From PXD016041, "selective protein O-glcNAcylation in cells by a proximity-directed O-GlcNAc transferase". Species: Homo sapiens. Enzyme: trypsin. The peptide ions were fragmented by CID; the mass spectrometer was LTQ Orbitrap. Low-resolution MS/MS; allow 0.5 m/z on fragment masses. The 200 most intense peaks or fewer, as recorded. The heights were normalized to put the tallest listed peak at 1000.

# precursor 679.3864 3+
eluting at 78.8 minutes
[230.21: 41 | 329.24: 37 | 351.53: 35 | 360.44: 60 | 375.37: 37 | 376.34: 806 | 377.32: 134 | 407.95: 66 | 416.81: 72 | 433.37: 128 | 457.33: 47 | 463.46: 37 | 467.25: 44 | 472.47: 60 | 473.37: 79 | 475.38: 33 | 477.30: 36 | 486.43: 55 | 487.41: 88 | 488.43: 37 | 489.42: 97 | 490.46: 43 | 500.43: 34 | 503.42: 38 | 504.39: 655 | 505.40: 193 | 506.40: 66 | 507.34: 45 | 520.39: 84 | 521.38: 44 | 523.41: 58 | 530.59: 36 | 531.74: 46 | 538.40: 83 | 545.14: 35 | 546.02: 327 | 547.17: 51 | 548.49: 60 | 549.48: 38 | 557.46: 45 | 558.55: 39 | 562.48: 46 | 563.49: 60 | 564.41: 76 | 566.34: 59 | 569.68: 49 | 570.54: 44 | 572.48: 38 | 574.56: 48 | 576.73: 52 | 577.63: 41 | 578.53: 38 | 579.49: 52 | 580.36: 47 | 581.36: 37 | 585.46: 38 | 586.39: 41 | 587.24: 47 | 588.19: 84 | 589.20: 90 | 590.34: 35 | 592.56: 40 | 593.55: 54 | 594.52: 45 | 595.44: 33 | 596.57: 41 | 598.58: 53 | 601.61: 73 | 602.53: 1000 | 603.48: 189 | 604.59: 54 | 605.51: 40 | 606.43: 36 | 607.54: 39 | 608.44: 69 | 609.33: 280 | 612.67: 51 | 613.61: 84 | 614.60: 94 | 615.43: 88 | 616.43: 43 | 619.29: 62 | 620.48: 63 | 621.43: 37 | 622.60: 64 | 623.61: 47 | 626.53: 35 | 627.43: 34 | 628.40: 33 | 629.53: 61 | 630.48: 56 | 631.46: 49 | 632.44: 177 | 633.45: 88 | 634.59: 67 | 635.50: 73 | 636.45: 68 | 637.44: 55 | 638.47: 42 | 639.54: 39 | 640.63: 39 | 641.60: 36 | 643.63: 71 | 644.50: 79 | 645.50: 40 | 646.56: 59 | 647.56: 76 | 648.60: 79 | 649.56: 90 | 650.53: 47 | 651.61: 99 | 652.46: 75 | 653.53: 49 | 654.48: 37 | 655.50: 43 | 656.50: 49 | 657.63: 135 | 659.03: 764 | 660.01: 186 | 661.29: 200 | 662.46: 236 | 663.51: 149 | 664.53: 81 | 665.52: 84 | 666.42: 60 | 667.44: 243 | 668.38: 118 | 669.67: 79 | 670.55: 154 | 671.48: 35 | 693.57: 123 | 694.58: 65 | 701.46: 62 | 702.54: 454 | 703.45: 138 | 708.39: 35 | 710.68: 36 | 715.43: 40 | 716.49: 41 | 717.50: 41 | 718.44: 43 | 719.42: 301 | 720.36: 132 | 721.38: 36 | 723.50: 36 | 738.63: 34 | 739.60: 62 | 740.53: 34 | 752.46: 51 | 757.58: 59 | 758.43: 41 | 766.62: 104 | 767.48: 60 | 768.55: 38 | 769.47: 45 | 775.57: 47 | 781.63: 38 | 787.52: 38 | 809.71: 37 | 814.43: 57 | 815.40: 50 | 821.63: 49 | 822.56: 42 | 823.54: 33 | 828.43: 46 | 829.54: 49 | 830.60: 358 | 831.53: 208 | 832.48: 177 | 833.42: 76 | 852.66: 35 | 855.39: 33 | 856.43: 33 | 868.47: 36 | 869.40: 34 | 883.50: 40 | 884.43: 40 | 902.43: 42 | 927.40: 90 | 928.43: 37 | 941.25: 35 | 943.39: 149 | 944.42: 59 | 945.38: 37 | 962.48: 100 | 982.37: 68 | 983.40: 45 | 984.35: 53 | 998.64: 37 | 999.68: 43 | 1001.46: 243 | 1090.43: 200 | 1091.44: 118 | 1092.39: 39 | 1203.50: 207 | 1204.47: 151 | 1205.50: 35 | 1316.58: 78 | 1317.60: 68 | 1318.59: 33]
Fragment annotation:
* 376.34 = y1 +K[+229.1629]
* 719.42 = y4 +VPF
* 546.02 = b8^2+
* 659.03 = b10^2+ +IL
* 602.53 = b9^2+ or y3-H2O
* 830.60 = y13-H2O^2+ or b13^2+
* 377.32 = y1 iso1
* 720.36 = y4 iso1
Proposed peptide: [+229.1629]-ELGDNVSM[+15.9949]ILVPFK[+229.1629], 95%
Elemental formula: C87[13C]8H156N18[15N]2O26S; Calculated mass: 2035.1429 Da; Backbone bonds with an ion: 3 of 13; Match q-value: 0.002; Protein match: CMP-N-acetylneuraminate-beta-galactosamide-alpha-2,3-sialyltransferase 1 (ST3GAL1, Q11201); Residues: 197-210; Residues the ladder does not order: E1-M8, V11-F13